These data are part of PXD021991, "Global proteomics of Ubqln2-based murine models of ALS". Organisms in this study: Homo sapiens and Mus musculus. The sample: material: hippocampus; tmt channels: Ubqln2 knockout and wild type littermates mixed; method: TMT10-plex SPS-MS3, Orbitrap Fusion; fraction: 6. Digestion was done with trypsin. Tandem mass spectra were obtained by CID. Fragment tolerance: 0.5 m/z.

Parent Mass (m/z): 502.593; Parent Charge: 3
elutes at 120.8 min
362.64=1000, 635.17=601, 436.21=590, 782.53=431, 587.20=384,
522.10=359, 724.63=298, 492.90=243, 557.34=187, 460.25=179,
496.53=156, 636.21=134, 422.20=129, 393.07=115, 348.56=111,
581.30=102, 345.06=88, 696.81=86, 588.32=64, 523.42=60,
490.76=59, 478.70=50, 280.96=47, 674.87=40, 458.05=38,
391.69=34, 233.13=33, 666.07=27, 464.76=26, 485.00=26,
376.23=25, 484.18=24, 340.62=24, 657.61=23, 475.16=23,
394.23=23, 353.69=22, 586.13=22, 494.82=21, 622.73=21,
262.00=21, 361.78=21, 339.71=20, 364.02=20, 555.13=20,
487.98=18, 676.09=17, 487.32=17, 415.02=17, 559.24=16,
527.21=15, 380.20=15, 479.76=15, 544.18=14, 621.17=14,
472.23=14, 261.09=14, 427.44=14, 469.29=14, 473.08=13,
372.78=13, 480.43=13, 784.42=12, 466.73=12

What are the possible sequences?
(+229.16)-DIEHFLEMSR (prob. 0.99)

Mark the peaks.
y2 (262.00) | b1 (345.06) | b4++ (362.64) | y6++ (391.69) | y3 (393.07) | y3 isotope (394.23) | b5++ (436.21) | y7++ (460.25) | b6++ (492.90) | precursor-H2O+++ (496.53) | y4 (522.10) | b7++ (557.34) | y9++ (581.30) | b3 (587.20) | b3 isotope (588.32) | b8++ (622.73) | y5 (635.17) | y5 isotope (636.21)

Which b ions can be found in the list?
b1, b3, b4, b5, b6, b7 and b8.

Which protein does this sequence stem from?
Striatin-interacting protein 2 (STRIP2, Q9ULQ0, Homo sapiens), residues 428 to 437; the same sequence is also encoded elsewhere (other genes: 1).

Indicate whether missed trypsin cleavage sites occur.
None present.